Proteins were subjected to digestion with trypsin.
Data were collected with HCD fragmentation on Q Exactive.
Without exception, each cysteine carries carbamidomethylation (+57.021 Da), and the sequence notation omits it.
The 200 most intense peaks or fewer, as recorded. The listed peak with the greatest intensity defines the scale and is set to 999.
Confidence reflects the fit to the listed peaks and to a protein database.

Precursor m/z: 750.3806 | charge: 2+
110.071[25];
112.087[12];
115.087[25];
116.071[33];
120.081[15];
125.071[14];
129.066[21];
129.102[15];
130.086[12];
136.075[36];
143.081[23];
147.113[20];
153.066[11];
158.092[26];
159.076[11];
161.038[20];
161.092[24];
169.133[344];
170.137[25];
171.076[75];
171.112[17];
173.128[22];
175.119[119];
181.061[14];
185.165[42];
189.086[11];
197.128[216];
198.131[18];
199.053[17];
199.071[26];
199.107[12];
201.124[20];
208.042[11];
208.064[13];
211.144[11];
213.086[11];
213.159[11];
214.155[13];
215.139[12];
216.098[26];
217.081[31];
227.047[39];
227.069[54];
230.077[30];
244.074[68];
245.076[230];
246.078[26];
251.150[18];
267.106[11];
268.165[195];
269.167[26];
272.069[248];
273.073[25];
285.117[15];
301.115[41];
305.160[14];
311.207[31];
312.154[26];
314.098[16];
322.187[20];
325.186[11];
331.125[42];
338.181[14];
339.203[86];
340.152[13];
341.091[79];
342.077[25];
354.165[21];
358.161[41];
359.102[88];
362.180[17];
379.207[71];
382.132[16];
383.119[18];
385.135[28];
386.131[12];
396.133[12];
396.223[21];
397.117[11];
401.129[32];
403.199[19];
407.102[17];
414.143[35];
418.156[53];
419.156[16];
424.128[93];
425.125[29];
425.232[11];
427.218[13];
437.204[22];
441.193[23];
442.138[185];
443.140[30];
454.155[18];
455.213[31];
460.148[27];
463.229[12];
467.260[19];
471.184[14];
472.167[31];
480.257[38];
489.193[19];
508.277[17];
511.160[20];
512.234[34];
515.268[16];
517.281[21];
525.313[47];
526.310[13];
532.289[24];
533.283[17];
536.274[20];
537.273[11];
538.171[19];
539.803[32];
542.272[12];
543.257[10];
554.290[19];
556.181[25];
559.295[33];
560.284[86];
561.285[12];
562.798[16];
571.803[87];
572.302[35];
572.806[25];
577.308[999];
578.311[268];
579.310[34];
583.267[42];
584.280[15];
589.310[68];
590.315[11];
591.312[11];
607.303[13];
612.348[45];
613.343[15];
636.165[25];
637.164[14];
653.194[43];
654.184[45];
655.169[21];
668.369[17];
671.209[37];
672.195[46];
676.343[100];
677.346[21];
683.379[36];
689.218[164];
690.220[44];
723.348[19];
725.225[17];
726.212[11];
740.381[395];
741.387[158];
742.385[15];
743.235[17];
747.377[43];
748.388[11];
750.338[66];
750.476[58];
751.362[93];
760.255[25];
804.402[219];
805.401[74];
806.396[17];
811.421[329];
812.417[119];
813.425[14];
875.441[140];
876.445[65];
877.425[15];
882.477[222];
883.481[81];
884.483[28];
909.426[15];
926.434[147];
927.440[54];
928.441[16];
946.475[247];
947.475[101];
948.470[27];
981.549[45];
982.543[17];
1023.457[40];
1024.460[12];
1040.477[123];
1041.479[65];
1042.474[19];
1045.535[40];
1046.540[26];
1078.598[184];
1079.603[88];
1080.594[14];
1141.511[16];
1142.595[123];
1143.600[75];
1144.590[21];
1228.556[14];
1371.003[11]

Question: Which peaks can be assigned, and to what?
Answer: 112.087 -> imm(R-NH3); 158.092 -> y1-NH3; 175.119 -> y1; 216.098 -> GAS internal; 217.081 -> a2; 227.069 -> b2-H2O; 245.076 -> b2; 246.078 -> b2+i; 268.165 -> PVA internal; 269.167 -> PVA internal+i; 339.203 -> PVAA internal; 340.152 -> b3-H2O; 358.161 -> b3; 396.223 -> PVAAG internal; 427.218 -> a4; 437.204 -> b4-H2O; 455.213 -> b4; 467.260 -> PVAAGA internal; 515.268 -> y4-NH3; 525.313 -> y5-CH4SO; 532.289 -> y4; 536.274 -> b5-H2O; 537.273 -> b5-H2O+i; 539.803 -> y12-CH4SO^2; 562.798 -> y12-H2O^2; 571.803 -> y12^2; 572.302 -> y12^2+i; 572.806 -> y12^2+2i; 589.310 -> y5; 590.315 -> y5+i; 607.303 -> b6-H2O; 612.348 -> y6-CH4SO; 676.343 -> y6; 677.346 -> y6+i; 683.379 -> y7-CH4SO; 747.377 -> y7; 804.402 -> y8; 805.401 -> y8+i; 875.441 -> y9; 876.445 -> y9+i; 882.477 -> y10-CH4SO; 883.481 -> y10-CH4SO+i; 884.483 -> y10-CH4SO+2i; 946.475 -> y10; 947.475 -> y10+i; 948.470 -> y10+2i; 981.549 -> y11-CH4SO; 1045.535 -> y11; 1046.540 -> y11+i; 1078.598 -> y12-CH4SO; 1079.603 -> y12-CH4SO+i; 1142.595 -> y12; 1143.600 -> y12+i

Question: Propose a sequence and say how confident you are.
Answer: EDIPVAAGASGPLM[Oxidation]R
Estimated confidence: very high, 99%

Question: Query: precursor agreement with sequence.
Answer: The calculated value is m/z 750.3798, and the resulting error is +1.1 ppm.

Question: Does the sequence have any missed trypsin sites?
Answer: None were missed.